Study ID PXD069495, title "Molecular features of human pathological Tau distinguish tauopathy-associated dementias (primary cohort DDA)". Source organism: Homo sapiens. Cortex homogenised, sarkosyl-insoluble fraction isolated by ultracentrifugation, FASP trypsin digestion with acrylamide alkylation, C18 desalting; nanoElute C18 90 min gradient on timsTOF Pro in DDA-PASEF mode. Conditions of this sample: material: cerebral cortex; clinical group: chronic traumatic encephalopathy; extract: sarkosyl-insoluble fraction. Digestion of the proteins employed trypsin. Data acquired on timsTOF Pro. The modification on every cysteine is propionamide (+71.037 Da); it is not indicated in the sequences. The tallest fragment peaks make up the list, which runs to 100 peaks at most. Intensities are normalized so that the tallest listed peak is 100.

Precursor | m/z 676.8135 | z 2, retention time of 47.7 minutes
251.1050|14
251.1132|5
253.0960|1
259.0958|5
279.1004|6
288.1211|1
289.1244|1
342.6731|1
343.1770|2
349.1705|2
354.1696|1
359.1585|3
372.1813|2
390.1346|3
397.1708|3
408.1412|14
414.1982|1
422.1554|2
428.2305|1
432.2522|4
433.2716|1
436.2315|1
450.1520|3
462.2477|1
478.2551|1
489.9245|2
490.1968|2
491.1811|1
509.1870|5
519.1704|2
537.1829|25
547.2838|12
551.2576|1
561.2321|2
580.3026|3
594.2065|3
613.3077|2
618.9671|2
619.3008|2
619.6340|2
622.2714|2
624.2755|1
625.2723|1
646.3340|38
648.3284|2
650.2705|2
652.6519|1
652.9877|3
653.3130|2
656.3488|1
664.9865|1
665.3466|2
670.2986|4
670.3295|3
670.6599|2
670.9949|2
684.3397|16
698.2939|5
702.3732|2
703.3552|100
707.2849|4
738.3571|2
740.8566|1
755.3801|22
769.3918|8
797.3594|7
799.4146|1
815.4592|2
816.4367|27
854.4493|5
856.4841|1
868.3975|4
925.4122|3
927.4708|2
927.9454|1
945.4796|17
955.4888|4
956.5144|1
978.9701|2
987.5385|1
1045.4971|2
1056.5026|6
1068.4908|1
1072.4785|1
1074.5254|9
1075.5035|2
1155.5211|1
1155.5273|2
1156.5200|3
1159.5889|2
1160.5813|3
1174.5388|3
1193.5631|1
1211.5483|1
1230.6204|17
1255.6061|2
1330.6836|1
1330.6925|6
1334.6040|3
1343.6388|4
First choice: DYEEIGPSICR
Match confidence: 99%
Modified residues: only the fixed ones
Formula: C57H89N15O21S
Monoisotopic mass: 1351.6078 Da
Bond coverage: 8 of 10
From protein: Actin-related protein 3 (ACTR3, P61158)
Protein positions: 399-409
Species: Homo sapiens
Order not fixed by the main ion series: P7-S8, C10-R11
Assigned peaks: 349.1705 -> y2; 462.2477 -> y3; 646.3340 -> y5; 703.3552 -> y6; 816.4367 -> y7; 945.4796 -> y8; 1074.5254 -> y9; 619.3008 -> y10^2+; 279.1004 -> b2; 408.1412 -> b3; 537.1829 -> b4; 650.2705 -> b5; 707.2849 -> b6; 343.1770 -> y6-H2O^2+; 799.4146 -> y7-NH3; 927.4708 -> y8-H2O; 1056.5026 -> y9-H2O; 390.1346 -> b3-H2O; 519.1704 -> b4-H2O; 251.1050 -> a2; 509.1870 -> a4; 622.2714 -> a5; 422.1554 -> int YEE